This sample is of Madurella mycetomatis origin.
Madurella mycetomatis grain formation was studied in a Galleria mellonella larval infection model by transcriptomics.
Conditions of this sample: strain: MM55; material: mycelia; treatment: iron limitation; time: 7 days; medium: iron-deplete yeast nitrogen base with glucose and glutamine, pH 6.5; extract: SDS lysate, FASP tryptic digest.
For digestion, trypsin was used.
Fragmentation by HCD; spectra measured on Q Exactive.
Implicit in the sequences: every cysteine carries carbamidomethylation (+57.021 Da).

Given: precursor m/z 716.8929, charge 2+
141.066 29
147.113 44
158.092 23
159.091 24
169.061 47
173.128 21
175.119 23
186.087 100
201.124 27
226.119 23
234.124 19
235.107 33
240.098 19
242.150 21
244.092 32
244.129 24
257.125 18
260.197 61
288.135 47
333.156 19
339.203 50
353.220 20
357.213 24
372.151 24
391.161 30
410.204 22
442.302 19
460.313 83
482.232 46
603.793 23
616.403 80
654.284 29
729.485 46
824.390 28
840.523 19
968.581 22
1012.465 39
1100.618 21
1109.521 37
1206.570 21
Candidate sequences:
1) ANFDQQLGVSIIK: 0.99
Modified residues: none
Elemental formula: C64H105N17O20
Theoretical neutral mass: 1431.7722 Da
Bond coverage: 7 of 12
Protein's organism: Madurella mycetomatis
Precursor neutral mass: 1431.771 Da
Explained peaks:
141.066 29 ?
147.113 44 y1
158.092 23 a2
159.091 24 ?
169.061 47 b2-NH3
173.128 21 int(SI-CO)
175.119 23 ?
186.087 100 b2
201.124 27 int(SI)
226.119 23 int(GVS-H2O)
234.124 19 ?
235.107 33 ?
240.098 19 ?
242.150 21 int(QL)
244.092 32 int(DQ)
244.129 24 int(GVS)
257.125 18 int(QQ)
260.197 61 y2
288.135 47 ?
333.156 19 b3
339.203 50 ?
353.220 20 ?
357.213 24 int(LGVS)
372.151 24 int(DQQ)
391.161 30 int(FDQ)
410.204 22 ?
442.302 19 y4-H2O
460.313 83 y4
482.232 46 ?
603.793 23 ?
616.403 80 y6
654.284 29 ?
729.485 46 y7
824.390 28 ?
840.523 19 y8-NH3
968.581 22 y9-NH3
1012.465 39 ?
1100.618 21 ?
1109.521 37 ?
1206.570 21 ?